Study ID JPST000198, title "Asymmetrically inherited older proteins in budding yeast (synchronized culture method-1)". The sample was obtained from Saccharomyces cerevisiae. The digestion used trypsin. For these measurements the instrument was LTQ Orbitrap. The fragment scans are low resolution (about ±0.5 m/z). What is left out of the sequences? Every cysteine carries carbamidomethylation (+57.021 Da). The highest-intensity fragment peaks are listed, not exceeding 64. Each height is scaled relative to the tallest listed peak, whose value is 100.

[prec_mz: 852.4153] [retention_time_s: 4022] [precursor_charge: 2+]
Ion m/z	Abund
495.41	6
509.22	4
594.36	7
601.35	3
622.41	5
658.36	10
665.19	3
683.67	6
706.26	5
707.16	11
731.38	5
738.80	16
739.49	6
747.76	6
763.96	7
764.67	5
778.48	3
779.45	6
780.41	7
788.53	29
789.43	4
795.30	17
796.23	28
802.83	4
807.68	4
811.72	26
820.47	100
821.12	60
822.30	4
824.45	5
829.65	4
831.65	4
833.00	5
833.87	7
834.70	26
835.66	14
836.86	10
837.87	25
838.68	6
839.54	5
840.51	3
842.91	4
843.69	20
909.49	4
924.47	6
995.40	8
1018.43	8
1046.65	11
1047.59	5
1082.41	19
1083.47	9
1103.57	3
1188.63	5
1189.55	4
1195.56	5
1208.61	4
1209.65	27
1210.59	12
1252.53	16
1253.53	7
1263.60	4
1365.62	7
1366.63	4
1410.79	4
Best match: LPQLGLSAEHGCFM(+15.99)K
Conf.: 0.99
Mods: oxidation on M14
Molecular formula: C74H118N20O22S2
Calculated mass: 1702.8171 Da
Explained intensity: 30%
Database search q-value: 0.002
From protein: Trehalose-phosphatase (TPS2, P31688)
Organism: Saccharomyces cerevisiae
Residues the ladder does not order: P2-Q3, M14-K15
Matched peaks:
y14++: 796.23
prec-H2O++: 843.69
y9: 1082.41
y6: 795.30
y11: 1252.53
b10: 1046.65
y5: 658.36
y9 M+1: 1083.47
y8: 995.40
a6: 594.36
y12: 1365.62
y11 M+1: 1253.53
b8: 780.41
y7: 924.47
b6: 622.41
y10: 1195.56
b10 M+1: 1047.59
b13: 1410.79
y12 M+1: 1366.63
b9: 909.49
b12: 1263.60
b5: 509.22
y4: 601.35
b11: 1103.57